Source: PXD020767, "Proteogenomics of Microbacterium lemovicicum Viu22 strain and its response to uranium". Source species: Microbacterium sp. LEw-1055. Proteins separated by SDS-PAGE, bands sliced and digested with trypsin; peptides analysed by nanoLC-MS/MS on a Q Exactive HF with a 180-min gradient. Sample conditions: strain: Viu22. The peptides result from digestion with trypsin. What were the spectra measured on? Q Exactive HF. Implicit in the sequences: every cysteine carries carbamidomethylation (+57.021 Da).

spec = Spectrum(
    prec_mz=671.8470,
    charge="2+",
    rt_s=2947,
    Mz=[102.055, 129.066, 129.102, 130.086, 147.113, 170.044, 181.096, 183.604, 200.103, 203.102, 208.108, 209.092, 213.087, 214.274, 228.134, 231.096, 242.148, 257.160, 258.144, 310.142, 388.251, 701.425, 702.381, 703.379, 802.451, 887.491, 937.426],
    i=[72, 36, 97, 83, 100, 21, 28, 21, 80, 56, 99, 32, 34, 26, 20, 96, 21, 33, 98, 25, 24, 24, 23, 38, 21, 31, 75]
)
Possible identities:
1) QPTEADLAELQK: strong, 90%
Modifications: none | Theoretical neutral mass: 1341.6776 Da | Bond coverage: 4 of 11 | Measured neutral mass: 1341.679 Da
Matched peaks: 102.055: imm E, 129.102: y(1)-H2O+, 130.086: y(1)-NH3+, 147.113: y(1)+, 203.102: internal TE-CO, 208.108: b(2)-H2O+, 209.092: b(2)-NH3+, 213.087: internal TE-H2O, 231.096: internal TE, 242.148: internal LQ, 257.160: y(2)-H2O+, 258.144: y(2)-NH3+, 310.142: b(3)-NH3+, 388.251: y(3)+, 701.425: y(6)+, 887.491: y(8)+, 937.426: b(9)-H2O+